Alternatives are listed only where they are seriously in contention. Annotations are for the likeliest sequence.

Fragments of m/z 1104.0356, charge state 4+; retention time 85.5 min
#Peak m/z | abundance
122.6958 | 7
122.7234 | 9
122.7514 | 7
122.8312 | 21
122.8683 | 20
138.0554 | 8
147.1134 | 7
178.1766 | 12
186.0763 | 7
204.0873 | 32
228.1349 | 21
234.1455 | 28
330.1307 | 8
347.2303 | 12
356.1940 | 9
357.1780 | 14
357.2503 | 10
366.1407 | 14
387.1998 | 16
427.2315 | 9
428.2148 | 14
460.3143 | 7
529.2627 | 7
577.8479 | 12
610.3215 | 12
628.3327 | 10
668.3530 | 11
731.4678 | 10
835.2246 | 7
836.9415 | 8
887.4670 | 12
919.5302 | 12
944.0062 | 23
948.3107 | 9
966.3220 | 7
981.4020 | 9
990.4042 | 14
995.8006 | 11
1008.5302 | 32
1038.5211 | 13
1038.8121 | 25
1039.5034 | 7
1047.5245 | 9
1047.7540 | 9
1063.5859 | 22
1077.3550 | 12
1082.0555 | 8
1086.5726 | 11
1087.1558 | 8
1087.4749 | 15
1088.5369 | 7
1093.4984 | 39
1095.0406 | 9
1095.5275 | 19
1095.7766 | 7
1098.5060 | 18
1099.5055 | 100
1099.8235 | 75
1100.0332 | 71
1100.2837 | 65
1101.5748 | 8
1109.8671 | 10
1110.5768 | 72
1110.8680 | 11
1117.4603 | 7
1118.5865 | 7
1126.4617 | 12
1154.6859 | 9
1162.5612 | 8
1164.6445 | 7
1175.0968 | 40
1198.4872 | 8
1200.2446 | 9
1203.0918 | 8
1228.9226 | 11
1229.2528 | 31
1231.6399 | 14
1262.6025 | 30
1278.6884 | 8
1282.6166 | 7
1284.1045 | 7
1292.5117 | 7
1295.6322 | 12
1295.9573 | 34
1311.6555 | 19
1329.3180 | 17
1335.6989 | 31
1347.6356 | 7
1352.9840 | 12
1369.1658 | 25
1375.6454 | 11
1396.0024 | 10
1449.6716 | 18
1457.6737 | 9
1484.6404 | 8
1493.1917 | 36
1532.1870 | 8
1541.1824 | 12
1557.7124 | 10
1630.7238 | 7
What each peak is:
147.1134,y1
357.2503,y3
1154.6859,y10
577.8479,y10++
1038.5211,y18++
1095.0406,y19++
1203.0918,y21++
1375.6454,y24++
1109.8671,y29+++
1228.9226,y32+++
1262.6025,y33+++
1295.6322,y34+++
1329.3180,y35+++
1396.0024,y37+++
228.1349,b2
357.1780,b3
428.2148,b4
529.2627,b5
628.3327,b6
1086.5726,b10
1087.1558,b29+++
610.3215,b6-H2O
1335.6989,b13-H2O
668.3530,b13-H2O++
1039.5034,b19-H2O++
1229.2528,y32+++ iso1
1295.9573,y34+++ iso1
Proposed sequence: LNQ[Deamidated]ATVTSNRPGLFYGQC[Carbamidomethyl]SEIC[Carbamidomethyl]GSN[Deamidated]HSFMPIVLEM[Oxidation]VPLK
Est. probability: 75%
Lower-ranked matches: LNQ[Deamidated]ATVTSNRPGLFYGQ[Deamidated]C[Carbamidomethyl]SEIC[Carbamidomethyl]GSNHSFMPIVLEM[Oxidation]VPLK (5%)
Positional isomers that this scan does not fully resolve.

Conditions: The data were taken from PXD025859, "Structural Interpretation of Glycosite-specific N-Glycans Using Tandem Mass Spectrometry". Experimental condition: organism: Mus musculus; material: brain; treatment: sialidase. Proteolytic enzyme: trypsin. Precursors were fragmented using HCD; instrument: Orbitrap Fusion Lumos.